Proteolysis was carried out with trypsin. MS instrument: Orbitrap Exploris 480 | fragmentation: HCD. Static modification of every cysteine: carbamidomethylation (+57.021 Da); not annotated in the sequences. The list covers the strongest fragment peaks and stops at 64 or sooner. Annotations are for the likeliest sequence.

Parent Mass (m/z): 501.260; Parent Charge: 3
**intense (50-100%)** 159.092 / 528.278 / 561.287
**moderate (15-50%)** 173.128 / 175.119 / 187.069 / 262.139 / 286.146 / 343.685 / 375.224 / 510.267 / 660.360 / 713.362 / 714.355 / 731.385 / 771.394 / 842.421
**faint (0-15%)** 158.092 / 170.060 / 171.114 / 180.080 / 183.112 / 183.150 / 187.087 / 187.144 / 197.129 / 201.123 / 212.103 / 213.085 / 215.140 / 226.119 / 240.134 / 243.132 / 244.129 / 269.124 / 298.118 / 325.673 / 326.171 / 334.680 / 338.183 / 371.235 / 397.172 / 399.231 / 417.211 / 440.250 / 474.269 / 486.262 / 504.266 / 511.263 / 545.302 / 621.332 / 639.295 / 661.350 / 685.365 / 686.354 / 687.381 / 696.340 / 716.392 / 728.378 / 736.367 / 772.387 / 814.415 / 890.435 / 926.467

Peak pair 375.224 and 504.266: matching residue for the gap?
Gap: 129.042 | Match: glutamate (E) | Residue mass: 129.043

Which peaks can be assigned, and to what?
262.139 (y2+ +DK), 375.224 (y3+ +L), 504.266 (y4+ +E), 561.287 (y5+ +G), 660.360 (y6+ +V), 399.231 (b3+ +ERL), 528.278 (b4+ +E), 714.355 (b5+ +W), 842.421 (b6+ +Q), 244.129 (y2-H2O+), 771.394 (y7-NH3+), 269.124 (b2-NH3+), 510.267 (b4-H2O+), 696.340 (b5-H2O+), 371.235 (a3+), 814.415 (a6+), 215.140 (internal LE-CO), 243.132 (internal LE), 159.092 (immonium W)

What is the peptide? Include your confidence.
ERLEWQVGELDK
Certainty: very high